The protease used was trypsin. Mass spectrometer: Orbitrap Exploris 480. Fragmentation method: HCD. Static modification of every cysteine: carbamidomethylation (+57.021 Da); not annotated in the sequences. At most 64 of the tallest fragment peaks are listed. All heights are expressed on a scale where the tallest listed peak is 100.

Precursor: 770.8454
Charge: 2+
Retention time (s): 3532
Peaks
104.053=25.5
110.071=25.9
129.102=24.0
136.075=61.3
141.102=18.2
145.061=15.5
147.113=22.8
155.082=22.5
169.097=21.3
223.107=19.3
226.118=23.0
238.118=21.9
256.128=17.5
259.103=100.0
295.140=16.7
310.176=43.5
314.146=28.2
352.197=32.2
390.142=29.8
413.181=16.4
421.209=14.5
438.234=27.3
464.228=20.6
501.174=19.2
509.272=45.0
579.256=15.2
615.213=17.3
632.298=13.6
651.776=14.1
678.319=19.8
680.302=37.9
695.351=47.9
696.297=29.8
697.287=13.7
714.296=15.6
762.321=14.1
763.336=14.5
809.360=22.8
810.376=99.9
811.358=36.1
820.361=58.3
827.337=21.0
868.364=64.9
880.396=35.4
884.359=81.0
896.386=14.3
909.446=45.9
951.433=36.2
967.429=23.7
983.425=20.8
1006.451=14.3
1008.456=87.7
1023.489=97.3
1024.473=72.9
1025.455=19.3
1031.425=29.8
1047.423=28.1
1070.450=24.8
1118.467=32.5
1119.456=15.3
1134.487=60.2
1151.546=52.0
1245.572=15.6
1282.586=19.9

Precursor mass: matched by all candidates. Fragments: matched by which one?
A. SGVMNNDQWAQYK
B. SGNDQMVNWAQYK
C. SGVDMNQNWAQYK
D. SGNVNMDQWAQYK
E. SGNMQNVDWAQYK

The answer is E.

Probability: 99%
Fragment assignments:
259.103  b_3
810.376  y_6
1023.489  y_8
136.075  Imm-Y
1151.546  y_9
695.351  y_5
909.446  y_7
509.272  y_4
310.176  y_2
390.142  b_4
438.234  y_3
104.053  Imm-M
129.102  y_1-H2O
147.113  y_1
1282.586  y_10
678.319  y_5-NH3
501.174  b_5-NH3
615.213  b_6-NH3
145.061  b_2
421.209  y_3-NH3
Probably co-isolated: TLHPDNMAAGPASYGM[Oxidation]TDTMGR (3+, m/z 770.67): b_3 352.197, y_4 464.228, y_5 579.256, y_6 680.302, b_7 809.360, y_7 827.337, b_8 880.396, y_8 884.359, b_9 951.433, b_10 1008.456, y_9 1047.423